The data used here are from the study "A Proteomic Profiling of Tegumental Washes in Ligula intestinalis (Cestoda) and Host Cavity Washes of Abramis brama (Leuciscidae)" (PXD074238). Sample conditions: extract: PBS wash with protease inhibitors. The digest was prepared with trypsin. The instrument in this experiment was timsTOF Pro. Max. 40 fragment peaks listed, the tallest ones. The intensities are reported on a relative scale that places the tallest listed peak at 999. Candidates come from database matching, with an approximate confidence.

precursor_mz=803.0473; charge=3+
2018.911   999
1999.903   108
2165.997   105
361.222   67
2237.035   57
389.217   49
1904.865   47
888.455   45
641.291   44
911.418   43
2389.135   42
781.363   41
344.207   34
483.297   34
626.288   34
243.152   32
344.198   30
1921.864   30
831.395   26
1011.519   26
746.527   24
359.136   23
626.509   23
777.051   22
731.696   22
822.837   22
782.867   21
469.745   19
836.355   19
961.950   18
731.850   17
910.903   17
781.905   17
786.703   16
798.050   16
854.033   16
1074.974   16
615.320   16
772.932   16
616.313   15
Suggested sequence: GIAFPTC(cam)VSVNNC(cam)VC(cam)HFSPIK [0.45]; else GIAFPTC(cam)VSVNNC(cam)VC(cam)HFSPLK [0.45]
The sequence fits with Ile and with Leu.
Measured neutral mass: 2406.120 Da
Fragment annotation (best match): 359.136 -> int. PTC(cam); 361.222 -> a4; 389.217 -> b4; 781.363 -> y13++; 888.455 -> y7; 910.903 -> y15++; 1074.974 -> y18-NH3++; 1904.865 -> y16-NH3; 1921.864 -> y16; 2018.911 -> y17; 2165.997 -> y18; 2237.035 -> y19